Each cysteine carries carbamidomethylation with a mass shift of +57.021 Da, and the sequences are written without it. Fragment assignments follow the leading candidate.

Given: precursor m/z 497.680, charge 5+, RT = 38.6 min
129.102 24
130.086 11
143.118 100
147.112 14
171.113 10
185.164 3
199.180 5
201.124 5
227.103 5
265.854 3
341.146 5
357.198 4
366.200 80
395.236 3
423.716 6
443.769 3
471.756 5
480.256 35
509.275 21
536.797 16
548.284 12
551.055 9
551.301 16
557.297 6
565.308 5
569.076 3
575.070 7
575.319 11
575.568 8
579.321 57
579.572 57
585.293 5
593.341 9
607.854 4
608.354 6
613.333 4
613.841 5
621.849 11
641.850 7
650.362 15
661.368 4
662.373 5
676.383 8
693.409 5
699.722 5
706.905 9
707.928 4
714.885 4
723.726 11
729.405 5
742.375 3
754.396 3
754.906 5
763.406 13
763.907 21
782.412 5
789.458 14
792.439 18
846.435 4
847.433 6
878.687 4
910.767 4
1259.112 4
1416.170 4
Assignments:
  129.102 y1-H2O
  130.086 y1-NH3
  143.118 a2
  147.112 y1
  171.113 b2
  201.124 y2-NH3
  227.103 internal PE
  341.146 internal PEN
  366.200 y6 2+
  423.716 y7 2+
  480.256 y8 2+
  509.275 y13 3+
  536.797 y9 2+
  548.284 internal IYRD
  593.341 b10 2+
  621.849 precursor 4+
  641.850 b11-NH3 2+
  650.362 b11 2+
  706.905 b12 2+
  714.885 y12 2+
  754.396 y13-H2O 2+
  754.906 y13-NH3 2+
  763.406 y13 2+
  763.907 y13 2+ iso1
  846.435 y7
Best match: GIIYRDLKPENLILDHRGYAK, probability 99%
Bond coverage: 10 of 20 | Protein match: cGMP-dependent protein kinase 1 (PRKG1, Q13976) | Precursor neutral mass: 2483.364 Da

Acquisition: Origin (species): Homo sapiens. The protein sample was treated with trypsin for digestion. Peptides were fragmented with HCD.